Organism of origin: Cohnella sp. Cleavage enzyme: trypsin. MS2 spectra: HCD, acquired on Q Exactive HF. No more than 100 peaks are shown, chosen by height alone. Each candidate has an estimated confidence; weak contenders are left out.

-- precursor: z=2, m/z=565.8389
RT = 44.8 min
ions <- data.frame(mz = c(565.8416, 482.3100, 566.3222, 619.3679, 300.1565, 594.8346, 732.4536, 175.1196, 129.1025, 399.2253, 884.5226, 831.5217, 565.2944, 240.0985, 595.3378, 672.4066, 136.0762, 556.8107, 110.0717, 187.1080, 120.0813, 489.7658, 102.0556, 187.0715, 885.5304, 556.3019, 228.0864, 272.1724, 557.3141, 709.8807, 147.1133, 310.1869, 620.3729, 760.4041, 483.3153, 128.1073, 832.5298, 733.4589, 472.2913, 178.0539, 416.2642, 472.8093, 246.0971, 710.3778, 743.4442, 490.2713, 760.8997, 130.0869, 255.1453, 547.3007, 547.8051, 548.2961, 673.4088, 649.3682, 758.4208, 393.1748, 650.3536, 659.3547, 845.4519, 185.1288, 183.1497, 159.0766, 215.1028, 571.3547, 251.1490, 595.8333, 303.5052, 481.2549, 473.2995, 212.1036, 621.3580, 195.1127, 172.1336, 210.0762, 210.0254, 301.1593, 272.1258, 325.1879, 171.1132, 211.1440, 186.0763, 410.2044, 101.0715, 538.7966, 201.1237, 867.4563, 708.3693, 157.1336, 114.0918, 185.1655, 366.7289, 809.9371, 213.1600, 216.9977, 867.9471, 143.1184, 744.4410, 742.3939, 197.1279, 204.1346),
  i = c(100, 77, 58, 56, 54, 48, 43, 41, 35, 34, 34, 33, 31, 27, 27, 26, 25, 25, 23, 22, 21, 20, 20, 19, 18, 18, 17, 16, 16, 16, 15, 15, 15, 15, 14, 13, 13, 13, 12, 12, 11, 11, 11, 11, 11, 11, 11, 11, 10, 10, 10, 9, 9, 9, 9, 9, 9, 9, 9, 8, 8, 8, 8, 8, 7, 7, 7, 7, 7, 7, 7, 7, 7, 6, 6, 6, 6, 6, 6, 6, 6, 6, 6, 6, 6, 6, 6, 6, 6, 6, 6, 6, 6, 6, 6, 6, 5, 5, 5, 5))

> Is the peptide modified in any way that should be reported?
None.

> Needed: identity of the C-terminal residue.
It is arginine (R).

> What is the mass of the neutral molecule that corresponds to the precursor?
1129.663 Da, the result of (m/z minus 1.00728) times 2.

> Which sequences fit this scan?
DAIVLHPLPR
P(correct): 0.99

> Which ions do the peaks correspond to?
565.8416 precursor^2 | 482.3100 y_4 | 619.3679 y_5 | 300.1565 b_3 | 732.4536 y_6 | 175.1196 y_1 | 399.2253 b_4 | 831.5217 y_7 | 110.0717 immonium H | 187.0715 b_2 | 272.1724 y_2 | 310.1869 y_5^2 | 620.3729 y_5+i | 483.3153 y_4+i | 832.5298 y_7+i | 733.4589 y_6+i | 416.2642 y_7^2 | 472.8093 y_8^2 | 255.1453 y_2-NH3 | 649.3682 b_6 | 159.0766 a_2 | 301.1593 b_3+i | 325.1879 b_6^2 | 366.7289 y_6^2

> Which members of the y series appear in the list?
y1, y2, y4, y5, y6, y7 and y8.

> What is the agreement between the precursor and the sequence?
The calculated m/z equals 565.8377; accordingly, the error equals +2.2 ppm.